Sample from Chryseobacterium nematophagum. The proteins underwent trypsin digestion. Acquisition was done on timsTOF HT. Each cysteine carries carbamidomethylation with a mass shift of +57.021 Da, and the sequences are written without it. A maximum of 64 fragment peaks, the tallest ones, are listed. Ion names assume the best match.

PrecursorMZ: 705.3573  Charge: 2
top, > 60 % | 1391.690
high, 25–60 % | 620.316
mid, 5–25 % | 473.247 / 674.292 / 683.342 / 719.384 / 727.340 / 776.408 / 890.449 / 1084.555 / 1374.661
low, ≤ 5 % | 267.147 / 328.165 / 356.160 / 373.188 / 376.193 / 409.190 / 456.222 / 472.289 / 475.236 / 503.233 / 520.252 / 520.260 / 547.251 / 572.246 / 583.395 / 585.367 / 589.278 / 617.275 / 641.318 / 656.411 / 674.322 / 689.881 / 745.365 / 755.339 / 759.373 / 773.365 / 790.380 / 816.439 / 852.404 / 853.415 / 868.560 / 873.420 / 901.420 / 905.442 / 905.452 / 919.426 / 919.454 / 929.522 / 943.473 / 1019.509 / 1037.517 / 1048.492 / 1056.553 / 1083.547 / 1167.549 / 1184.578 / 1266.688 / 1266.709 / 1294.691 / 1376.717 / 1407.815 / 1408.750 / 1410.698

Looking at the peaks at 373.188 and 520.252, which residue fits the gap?
The spacing of 147.064 matches phenylalanine (F), whose residue mass is 147.068.

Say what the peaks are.
y3 +SNR: 376.19
y4 +P: 473.25
y5 +F: 620.32
y6 +V: 719.38
y7 +G: 776.41
y8 +N: 890.45
y9 +F: 1037.52
y10 +F: 1184.58
y11^2 +P: 641.32
b3 +QPF: 373.19
b4 +F: 520.25
b7 +NGV: 790.38
y4-17: 456.22
y7-17: 759.37
y8-17: 873.42
y9-18: 1019.51
y10-17: 1167.55
b3-17: 356.16
b4-17: 503.23
b5-17: 617.28
b6-17: 674.29
b7-17: 773.37
b8-18: 919.45
internal-FFN: 409.19

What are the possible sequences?
QPFFNGVFPSNR [99%]